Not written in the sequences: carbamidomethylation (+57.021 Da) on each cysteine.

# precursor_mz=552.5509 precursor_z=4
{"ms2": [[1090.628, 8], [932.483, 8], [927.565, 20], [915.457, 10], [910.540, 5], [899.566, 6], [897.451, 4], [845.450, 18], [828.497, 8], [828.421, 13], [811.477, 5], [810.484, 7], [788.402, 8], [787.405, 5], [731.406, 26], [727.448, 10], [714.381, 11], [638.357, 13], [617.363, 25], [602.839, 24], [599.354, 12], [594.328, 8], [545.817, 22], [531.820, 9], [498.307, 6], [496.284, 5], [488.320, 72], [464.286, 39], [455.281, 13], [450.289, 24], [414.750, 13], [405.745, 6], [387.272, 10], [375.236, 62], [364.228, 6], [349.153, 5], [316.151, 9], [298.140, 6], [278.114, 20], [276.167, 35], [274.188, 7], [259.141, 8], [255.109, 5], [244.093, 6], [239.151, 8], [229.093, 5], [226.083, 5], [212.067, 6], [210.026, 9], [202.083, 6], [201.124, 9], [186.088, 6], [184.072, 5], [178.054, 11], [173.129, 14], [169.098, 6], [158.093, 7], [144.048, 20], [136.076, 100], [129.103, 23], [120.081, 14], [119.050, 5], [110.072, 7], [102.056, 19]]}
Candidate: KTRIIDTVYNASNNELVRT
Est. probability: 99%
PTMs: none
Theoretical neutral mass: 2206.1706 Da
Precursor error: +1.8 ppm
Backbone bonds with an ion: 12 of 18
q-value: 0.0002
Residues whose order the peaks leave open: K1-D6, R18-T19
Assigned peaks:
102.056: y1-H2O
136.076: immonium Y
158.093: int(NA-CO)
173.129: int(TV-CO)
184.072: int(SN-H2O)
186.088: int(NA)
201.124: int(TV)
202.083: int(SN)
226.083: int(NE-H2O)
229.093: int(NN)
244.093: int(NE)
259.141: y2-NH3
276.167: y2
278.114: int(YN)
298.140: int(DTV-H2O)
316.151: int(DTV)
349.153: int(YNA)
364.228: b6++
375.236: y3
405.745: b7-H2O++
414.750: b7++
455.281: b8-H2O++
464.286: b8++
488.320: y4
498.307: int(RIID)
545.817: b9++
594.328: b10-NH3++
599.354: y5-H2O
602.839: b10++
617.363: y5
638.357: b11++
714.381: y6-NH3
727.448: b6
731.406: y6
787.405: b14-NH3++
810.484: b7-H2O
811.477: b7-NH3
828.421: y7-NH3
828.497: b7
845.450: y7
899.566: a8
910.540: b8-NH3
915.457: y8-NH3
927.565: b8
932.483: y8
1090.628: b9

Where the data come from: Organism: Macrostomum lignano. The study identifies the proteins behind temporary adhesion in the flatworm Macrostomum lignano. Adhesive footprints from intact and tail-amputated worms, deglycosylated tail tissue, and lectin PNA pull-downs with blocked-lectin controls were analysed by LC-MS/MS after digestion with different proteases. Sample details: strain: DV1; material: tail tissue; extract: deglycosylated. Enzymatic digestion was performed using Lys-N. Run on Q Exactive, fragmented with HCD.